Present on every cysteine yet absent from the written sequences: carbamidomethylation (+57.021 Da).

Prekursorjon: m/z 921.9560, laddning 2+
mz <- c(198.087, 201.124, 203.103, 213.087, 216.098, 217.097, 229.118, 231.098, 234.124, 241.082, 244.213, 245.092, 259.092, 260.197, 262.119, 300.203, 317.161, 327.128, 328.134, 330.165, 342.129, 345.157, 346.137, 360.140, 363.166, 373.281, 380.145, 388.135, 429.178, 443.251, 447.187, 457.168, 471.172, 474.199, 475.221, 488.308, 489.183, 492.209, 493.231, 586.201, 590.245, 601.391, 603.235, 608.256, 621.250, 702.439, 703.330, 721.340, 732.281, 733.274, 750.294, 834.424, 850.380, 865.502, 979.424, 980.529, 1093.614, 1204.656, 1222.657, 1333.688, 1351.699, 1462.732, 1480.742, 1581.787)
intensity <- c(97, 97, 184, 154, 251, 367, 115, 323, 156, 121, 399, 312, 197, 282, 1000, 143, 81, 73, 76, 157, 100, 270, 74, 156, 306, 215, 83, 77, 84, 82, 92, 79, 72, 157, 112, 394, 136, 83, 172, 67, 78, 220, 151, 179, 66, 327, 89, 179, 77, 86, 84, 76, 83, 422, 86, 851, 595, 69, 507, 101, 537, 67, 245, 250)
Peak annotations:
198.087,int(NT-H2O)
201.124,int(ID-CO)
203.103,int(TE-CO)
213.087,int(TE-H2O)
216.098,int(NT)
229.118,int(ID)
231.098,int(TE)
234.124,a2
241.082,int(EE-H2O)
245.092,b2-NH3
259.092,int(EE)
260.197,y2
262.119,b2
330.165,int(TID)
342.129,int(TEE-H2O)
345.157,b3-H2O
346.137,b3-NH3
360.140,int(TEE)
363.166,b3
373.281,y3
380.145,int(DYT)
388.135,int(EEE)
443.251,int(TIDI)
474.199,b4-H2O
488.308,y4
489.183,int(TEEE)
492.209,b4
493.231,int(IDYT)
601.391,y5
603.235,b5-H2O
621.250,b5
702.439,y6
732.281,b6-H2O
733.274,b6-NH3
750.294,b6
865.502,y7
980.529,y8
1093.614,y9
1204.656,y10-H2O
1222.657,y10
1333.688,y11-H2O
1351.699,y11
1462.732,y12-H2O
1480.742,y12
1581.787,y13
Shortlist:
1. FNTEEEIDYTIDIIK 0.99
Modified residues: none; Formula: C83H127N17O30; Error: +2.2 ppm; Backbone bonds with an ion: 12 of 14; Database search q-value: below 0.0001; Source protein: cysteine desulfurase (EHI_136380, A0A8U0WPM8); Location: 362-376; Precursor neutral mass: 1841.897 Da

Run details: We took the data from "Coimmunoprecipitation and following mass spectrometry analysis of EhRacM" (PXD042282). The sample was taken from Entamoeba histolytica HM-1:IMSS. Experimental condition: strain: HM-1:IMSS; material: trophozoites; genotype: empty vector (pEhEx-HA mock); treatment: DSP crosslinking; medium: BIS medium; extract: anti-HA co-immunoprecipitation eluate. Peptides were produced with trypsin as the protease. Acquisition was done on Orbitrap Fusion Lumos.